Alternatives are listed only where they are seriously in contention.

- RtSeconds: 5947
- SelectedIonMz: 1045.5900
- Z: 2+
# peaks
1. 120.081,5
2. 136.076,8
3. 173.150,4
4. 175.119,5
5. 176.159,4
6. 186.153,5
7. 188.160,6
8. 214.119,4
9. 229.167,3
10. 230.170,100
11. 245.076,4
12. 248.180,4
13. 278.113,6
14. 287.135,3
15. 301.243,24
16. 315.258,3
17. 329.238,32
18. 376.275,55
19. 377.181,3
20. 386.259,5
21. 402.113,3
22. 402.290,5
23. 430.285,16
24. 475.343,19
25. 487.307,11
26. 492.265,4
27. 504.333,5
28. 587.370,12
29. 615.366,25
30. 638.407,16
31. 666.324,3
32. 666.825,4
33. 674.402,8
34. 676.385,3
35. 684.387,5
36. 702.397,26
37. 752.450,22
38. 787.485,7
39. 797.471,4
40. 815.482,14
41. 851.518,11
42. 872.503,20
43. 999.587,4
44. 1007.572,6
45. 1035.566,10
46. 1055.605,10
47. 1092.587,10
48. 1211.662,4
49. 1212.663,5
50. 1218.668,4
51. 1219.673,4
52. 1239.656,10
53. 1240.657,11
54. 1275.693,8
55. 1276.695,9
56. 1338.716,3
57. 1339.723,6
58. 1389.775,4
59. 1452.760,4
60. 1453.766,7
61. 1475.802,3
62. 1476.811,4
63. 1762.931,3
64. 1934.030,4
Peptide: (+229.16)-VTGQSLGYGFVNYVK(+229.16) [confident]
Modifications: a TMT 6/10/11-plex tag on the N-terminus and a TMT 6/10/11-plex tag on K15; Molecular formula: C92[13C]8H154N20[15N]2O26; Theoretical neutral mass: 2089.1614 Da; Intensity explained: 86%; Cleavages seen: 14 of 14; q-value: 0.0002; Organism: Drosophila melanogaster; Neutral mass: 2089.165 Da; Order not shown by the fragments: none
Fragment annotation: 120.081 immonium F, 136.076 immonium Y, 214.119 VN internal, 230.170 intact tag, 278.113 NY internal, 287.135 TGQ internal, 301.243 a1, 329.238 b1, 376.275 y1, 377.181 VNY internal, 402.290 a2, 430.285 b2, 475.343 y2, 487.307 b3, 587.370 a4, 615.366 b4, 638.407 y3, 674.402 a5, 684.387 b5-H2O, 702.397 b5, 752.450 y4, 787.485 a6, 797.471 b6-H2O, 815.482 b6, 851.518 y5, 872.503 b7, 1007.572 a8, 1035.566 b8, 1055.605 y7, 1092.587 b9, 1211.662 a10, 1212.663 a10 iso1, 1218.668 y8, 1219.673 y8 iso1, 1239.656 b10, 1240.657 b10 iso1, 1275.693 y9, 1276.695 y9 iso1, 1338.716 b11, 1452.760 b12, 1475.802 y11, 1476.811 y11 iso1

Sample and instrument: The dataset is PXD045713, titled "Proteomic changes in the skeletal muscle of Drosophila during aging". Material from Drosophila melanogaster was analysed. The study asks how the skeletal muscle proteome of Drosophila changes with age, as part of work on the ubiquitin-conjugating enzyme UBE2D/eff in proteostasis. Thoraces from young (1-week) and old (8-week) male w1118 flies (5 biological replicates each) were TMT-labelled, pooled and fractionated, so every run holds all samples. Experimental condition: run type: fraction series; strain: w1118; material: thorax (skeletal muscle), male; mixed conditions: age 1 week and 8 weeks; fraction: 9. Enzymatic digestion was performed using trypsin. Acquired on Orbitrap Fusion with HCD.